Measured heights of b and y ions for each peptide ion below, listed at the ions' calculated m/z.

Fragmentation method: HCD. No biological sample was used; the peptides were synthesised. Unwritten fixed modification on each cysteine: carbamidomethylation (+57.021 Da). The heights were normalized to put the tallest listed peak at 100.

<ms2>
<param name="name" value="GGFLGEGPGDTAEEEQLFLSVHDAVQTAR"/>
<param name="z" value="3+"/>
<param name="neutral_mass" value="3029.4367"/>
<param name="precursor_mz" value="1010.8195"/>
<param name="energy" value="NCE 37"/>
<mz>175.119 246.156 262.119 347.204 432.224 449.230 475.262 498.765 542.281 561.267 574.331 598.823 618.288 645.368 672.357 728.899 760.395 857.450 887.389 897.454 921.971 986.492 988.437 996.522 1022.011 1072.535 1083.554 1158.559 1196.638 1207.085 1235.596 1343.707 1456.791 1584.849 1713.892 1842.934 1971.977</mz>
<intensity>22.00 10.00 81.01 29.00 7.00 25.00 30.00 2.00 6.00 3.00 16.00 5.00 3.00 100.00 9.00 3.00 58.01 5.00 3.00 87.01 2.00 3.00 2.00 36.01 3.00 5.00 93.99 3.00 54.00 3.00 4.00 60.01 26.00 11.00 9.00 5.00 3.00</intensity>
<label>"y1" "y2" "b3" "y3" "b5" "y8 2+" "y4" "y9 2+" "y10 2+" "b6" "y5" "y11 2+" "b7" "y6" "y12 2+" "y13 2+" "y7" "y15 2+" "b10" "y8" "y16 2+" "y17 2+" "b11" "y9" "y18 2+" "y19 2+" "y10" "y21 2+" "y11" "y22 2+" "y23 2+" "y12" "y13" "y14" "y15" "y16" "y17"</label>
</ms2>

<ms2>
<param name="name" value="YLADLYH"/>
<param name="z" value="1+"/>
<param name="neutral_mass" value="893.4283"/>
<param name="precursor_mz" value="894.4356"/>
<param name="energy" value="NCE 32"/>
<mz>156.077 277.155 319.140 348.192 432.224 463.219 547.251 576.303 618.288 731.372 739.366</mz>
<intensity>100.00 40.99 66.99 6.00 16.00 60.01 10.00 16.00 13.00 3.00 3.00</intensity>
<label>"y1" "b2" "y2" "b3" "y3" "b4" "y4" "b5" "y5" "y6" "b6"</label>
</ms2>

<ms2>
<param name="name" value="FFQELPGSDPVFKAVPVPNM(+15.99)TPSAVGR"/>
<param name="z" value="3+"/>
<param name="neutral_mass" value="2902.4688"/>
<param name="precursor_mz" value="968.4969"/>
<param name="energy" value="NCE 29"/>
<mz>175.119 232.140 295.144 331.209 344.193 402.246 423.203 523.258 552.245 586.331 621.319 665.329 670.853 687.378 770.419 782.396 834.414 843.953 906.436 942.014 948.457 999.527 1021.463 1045.510 1071.554 1120.081 1176.623 1217.584 1241.144 1241.631 1340.699 1411.736 1539.831 1563.784 1662.853 1686.900</mz>
<intensity>2.08 5.21 15.62 3.12 6.25 2.08 31.25 32.30 48.95 19.79 9.38 19.79 2.08 6.25 4.17 1.04 4.17 2.08 1.04 26.05 3.12 23.96 1.04 35.42 4.17 82.28 9.38 1.04 3.12 100.00 11.46 12.50 4.17 1.04 3.12 2.08</intensity>
<label>"y1" "y2" "b2" "y3" "y7 2+" "y4" "b3" "y10 2+" "b4" "y6" "y12 2+" "b5" "y13 2+" "y7" "y15 2+" "b14 2+" "y8" "y16 2+" "b8" "y18 2+" "y9" "y19 2+" "b9" "y10" "y21 2+" "y22 2+" "y23 2+" "b11" "y24 2+" "y12" "y13" "y14" "y15" "b14" "b15" "y16"</label>
</ms2>

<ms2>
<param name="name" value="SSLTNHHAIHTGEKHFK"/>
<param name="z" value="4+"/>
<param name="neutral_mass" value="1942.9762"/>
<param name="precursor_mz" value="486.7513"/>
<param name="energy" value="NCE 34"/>
<mz>147.113 175.071 294.181 423.727 431.240 435.567 481.246 492.257 519.267 548.799 550.941 552.950 559.335 584.317 590.645 600.299 619.655 652.847 688.378 693.331 721.376 745.399 778.397 828.921 846.447 983.506 1096.590 1167.627</mz>
<intensity>62.99 89.01 87.01 32.01 64.01 12.00 37.99 56.98 33.01 11.00 10.00 100.00 16.00 35.01 68.02 6.00 40.99 87.99 11.00 6.00 56.01 64.01 22.00 32.01 91.99 34.01 11.00 10.00</intensity>
<label>"y1" "b2" "y2" "y7 2+" "y3" "y11 3+" "b9 2+" "y8 2+" "y13 3+" "y9 2+" "b15 3+" "y14 3+" "y4" "y10 2+" "y15 3+" "b11 2+" "y16 3+" "y11 2+" "y5" "b13 2+" "y12 2+" "y6" "y13 2+" "y14 2+" "y7" "y8" "y9" "y10"</label>
</ms2>

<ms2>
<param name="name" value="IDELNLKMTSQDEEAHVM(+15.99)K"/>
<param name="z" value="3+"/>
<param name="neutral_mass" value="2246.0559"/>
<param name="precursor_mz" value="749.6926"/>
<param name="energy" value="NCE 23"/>
<mz>229.118 358.161 775.353 888.916 945.458 1009.980 1067.493</mz>
<intensity>66.65 66.65 66.65 100.00 66.65 66.65 66.65</intensity>
<label>"b2" "b3" "y13 2+" "y15 2+" "y16 2+" "y17 2+" "y18 2+"</label>
</ms2>

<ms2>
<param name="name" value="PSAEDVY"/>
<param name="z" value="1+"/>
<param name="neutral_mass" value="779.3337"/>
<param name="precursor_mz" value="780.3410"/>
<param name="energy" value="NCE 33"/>
<mz>182.081 185.092 256.129 281.150 385.172 500.199 599.267</mz>
<intensity>3.00 20.00 25.00 3.00 37.99 100.00 12.00</intensity>
<label>"y1" "b2" "b3" "y2" "b4" "b5" "b6"</label>
</ms2>

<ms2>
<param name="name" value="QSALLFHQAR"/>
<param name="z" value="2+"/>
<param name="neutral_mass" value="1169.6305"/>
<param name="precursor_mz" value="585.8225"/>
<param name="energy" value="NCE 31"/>
<mz>175.119 216.098 246.156 287.135 329.675 374.215 386.217 400.219 442.759 478.277 511.274 521.793 658.342 771.426 884.510 955.547 1042.579</mz>
<intensity>13.00 32.01 7.00 18.99 4.00 16.00 14.00 13.00 5.00 11.00 58.98 6.00 100.00 71.00 31.01 42.99 16.00</intensity>
<label>"y1" "b2" "y2" "b3" "y5 2+" "y3" "y6 2+" "b4" "y7 2+" "y8 2+" "y4" "y9 2+" "y5" "y6" "y7" "y8" "y9"</label>
</ms2>

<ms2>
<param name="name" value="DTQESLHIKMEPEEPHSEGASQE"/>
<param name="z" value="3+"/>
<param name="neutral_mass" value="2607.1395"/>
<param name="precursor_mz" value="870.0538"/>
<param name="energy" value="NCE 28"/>
<mz>148.060 217.082 276.119 345.140 363.151 474.183 491.210 526.772 561.215 592.292 648.771 656.814 705.340 707.284 769.861 811.358 834.383 842.860 844.343 899.402 924.442 941.396 951.439 967.931 994.955 1024.473 1052.537 1059.476 1067.989 1087.987 1123.505 1132.510 1167.021 1196.540 1231.050 1296.534 1312.620</mz>
<intensity>92.38 48.10 49.37 35.45 39.23 27.86 11.40 10.13 18.98 7.59 51.90 100.00 10.13 15.19 13.93 53.17 48.10 15.19 10.13 13.93 62.01 60.74 56.98 29.13 22.79 10.13 16.46 59.47 29.13 27.86 87.35 34.18 69.63 15.19 30.37 43.04 39.23</intensity>
<label>"y1" "b2" "y2" "b3" "y3" "b4" "y5" "b9 2+" "b5" "b10 2+" "y12 2+" "b11 2+" "b12 2+" "y7" "b13 2+" "b7" "b14 2+" "y15 2+" "y8" "y16 2+" "b8" "y9" "b16 2+" "y17 2+" "b17 2+" "y18 2+" "b9" "b18 2+" "y19 2+" "b19 2+" "b20 2+" "y20 2+" "b21 2+" "y21 2+" "b22 2+" "y12" "b11"</label>
</ms2>

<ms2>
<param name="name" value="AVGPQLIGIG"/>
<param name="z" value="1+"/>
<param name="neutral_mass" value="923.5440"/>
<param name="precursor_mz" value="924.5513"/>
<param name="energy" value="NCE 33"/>
<mz>171.113 189.123 228.134 246.145 325.187 359.229 453.246 472.313 566.330 600.372 679.414 697.424 736.435 754.446 849.519</mz>
<intensity>4.00 2.00 4.00 2.00 2.00 2.00 31.01 3.00 100.00 1.00 42.99 8.00 25.00 4.00 8.00</intensity>
<label>"b2" "y2" "b3" "y3" "b4" "y4" "b5" "y5" "b6" "y6" "b7" "y7" "b8" "y8" "b9"</label>
</ms2>

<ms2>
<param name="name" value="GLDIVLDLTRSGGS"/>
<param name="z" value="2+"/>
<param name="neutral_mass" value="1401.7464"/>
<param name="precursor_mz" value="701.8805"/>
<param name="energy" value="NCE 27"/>
<mz>106.050 163.071 171.113 220.093 286.140 307.125 399.224 463.226 498.292 502.772 559.314 564.274 611.376 677.358 726.403 792.385 839.487 905.469 940.535 1004.537 1096.636 1117.621 1183.668 1232.648 1240.690</mz>
<intensity>3.00 8.00 14.00 2.00 87.99 13.00 66.02 29.00 52.98 2.00 2.00 39.99 14.00 28.00 7.00 68.99 4.00 100.00 2.00 54.98 13.00 6.00 3.00 6.00 2.00</intensity>
<label>"y1" "y2" "b2" "y3" "b3" "y4" "b4" "y5" "b5" "y10 2+" "y11 2+" "y6" "b6" "y7" "b7" "y8" "b8" "y9" "b9" "y10" "b10" "y11" "b11" "y12" "b12"</label>
</ms2>

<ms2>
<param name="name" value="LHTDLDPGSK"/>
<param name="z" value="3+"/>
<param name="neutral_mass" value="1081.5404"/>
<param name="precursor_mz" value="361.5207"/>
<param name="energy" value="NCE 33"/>
<mz>147.113 194.613 234.145 251.150 291.166 352.198 388.219 467.225 503.246 580.309 695.336</mz>
<intensity>32.01 60.01 31.01 96.00 62.01 15.00 100.00 77.00 2.00 17.00 3.00</intensity>
<label>"y1" "y4 2+" "y2" "b2" "y3" "b3" "y4" "b4" "y5" "b5" "b6"</label>
</ms2>

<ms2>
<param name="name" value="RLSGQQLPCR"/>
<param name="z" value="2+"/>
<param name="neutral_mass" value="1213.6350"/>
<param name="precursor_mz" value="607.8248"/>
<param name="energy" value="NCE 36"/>
<mz>175.119 432.202 542.305 545.286 670.363 673.345 783.447 858.425 945.457 1040.531 1058.541</mz>
<intensity>72.71 63.62 27.27 18.18 72.71 9.09 100.00 18.18 63.62 27.27 63.62</intensity>
<label>"y1" "y3" "b5" "y4" "b6" "y5" "b7" "y7" "y8" "b9" "y9"</label>
</ms2>

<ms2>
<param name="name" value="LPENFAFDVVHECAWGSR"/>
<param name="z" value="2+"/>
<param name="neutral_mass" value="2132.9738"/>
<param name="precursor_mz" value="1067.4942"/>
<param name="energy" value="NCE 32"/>
<mz>175.119 211.144 319.172 340.187 454.230 505.252 576.289 601.298 672.335 736.320 767.349 865.362 897.904 934.430 962.426 1002.421 1010.952 1101.489 1200.558 1315.585 1462.653 1533.690 1680.759 1794.802</mz>
<intensity>8.00 15.00 18.01 7.00 18.01 12.00 5.00 5.00 5.00 33.01 6.00 41.99 7.00 14.00 5.00 100.00 37.01 60.01 34.01 42.99 60.99 56.98 15.00 5.00</intensity>
<label>"y1" "b2" "y3" "b3" "b4" "y4" "y5" "b5" "b6" "y6" "y13 2+" "y7" "y15 2+" "b8" "y16 2+" "y8" "y17 2+" "y9" "y10" "y11" "y12" "y13" "y14" "y15"</label>
</ms2>